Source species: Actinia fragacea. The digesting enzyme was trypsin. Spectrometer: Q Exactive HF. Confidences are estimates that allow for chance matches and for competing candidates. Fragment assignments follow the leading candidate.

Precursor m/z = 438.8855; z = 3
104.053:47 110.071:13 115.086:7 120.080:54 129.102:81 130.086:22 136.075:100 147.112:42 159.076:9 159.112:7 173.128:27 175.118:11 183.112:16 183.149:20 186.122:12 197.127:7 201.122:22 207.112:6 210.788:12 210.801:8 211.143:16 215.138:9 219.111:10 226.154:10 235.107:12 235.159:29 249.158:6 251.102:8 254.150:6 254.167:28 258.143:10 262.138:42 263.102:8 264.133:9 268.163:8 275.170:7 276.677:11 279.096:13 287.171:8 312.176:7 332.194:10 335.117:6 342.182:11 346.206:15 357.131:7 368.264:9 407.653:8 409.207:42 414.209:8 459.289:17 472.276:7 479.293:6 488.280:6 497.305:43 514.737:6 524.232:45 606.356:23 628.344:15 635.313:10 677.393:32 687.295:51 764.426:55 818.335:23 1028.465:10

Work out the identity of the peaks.
y1 +K (147.11) | y2 +D (262.14) | y3 +F (409.21) | y4 +D (524.23) | y5 +Y (687.30) | y6 +M (818.34) | y8 +PI (1028.47) | y8^2 (514.74) | b2 +TG (159.08) | b3 +K (287.17) | b5 +PI (497.31) | b5^2 (249.16) | b6 +M (628.34) | y1-18 (129.10) | y1-17 (130.09) | b5-18 (479.29) | internal PI-28 (183.15) | internal GK (186.12) | internal PI (211.14) | internal KP (226.15) | internal DF-28 (235.11) | internal YD-28 (251.10) | internal DF (263.10) | internal YD (279.10) | internal PIM (342.18) | imm. M (104.05) | imm. F (120.08) | imm. Y (136.08)

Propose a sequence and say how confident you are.
TGKPIMYDFDK (99%)

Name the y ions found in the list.
y1, y2, y3, y4, y5, y6 and y8.

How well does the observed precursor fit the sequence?
theoretical_mz=438.8848; error=+1.6 ppm.